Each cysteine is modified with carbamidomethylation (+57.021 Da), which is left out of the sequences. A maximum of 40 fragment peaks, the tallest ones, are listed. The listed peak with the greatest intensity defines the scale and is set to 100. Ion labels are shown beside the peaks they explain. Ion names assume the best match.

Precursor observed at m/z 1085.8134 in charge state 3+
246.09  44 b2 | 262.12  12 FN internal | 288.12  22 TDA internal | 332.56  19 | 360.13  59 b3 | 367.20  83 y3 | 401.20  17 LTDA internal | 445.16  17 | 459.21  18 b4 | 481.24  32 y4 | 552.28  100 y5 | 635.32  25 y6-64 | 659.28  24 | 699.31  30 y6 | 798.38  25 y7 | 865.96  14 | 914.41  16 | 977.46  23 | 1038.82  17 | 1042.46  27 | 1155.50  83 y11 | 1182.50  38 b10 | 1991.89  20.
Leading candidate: MNNVDSYMNLILTDAEEFNGADVM[Oxidation]ANYGK, 0.90
Mass error: -0.7 ppm
Backbone bonds with an ion: 10 of 28
Protein's organism: Nitrososphaera viennensis
Order not fixed by the main ion series: M1-N2, D5-L10, I11-F18, N19-D22, Y27-K29

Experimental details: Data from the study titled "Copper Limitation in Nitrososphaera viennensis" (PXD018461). Material from Nitrososphaera viennensis EN76 was analysed. Recorded for this sample: strain: EN76; material: cells; treatment: copper limitation (TETA chelator); time: 13 days; extract: TRIzol protein extract. The proteins underwent trypsin digestion. Instrument used: Q Exactive Plus. Processing: isotope clusters collapsed and converted to charge 1; other peaks left as measured.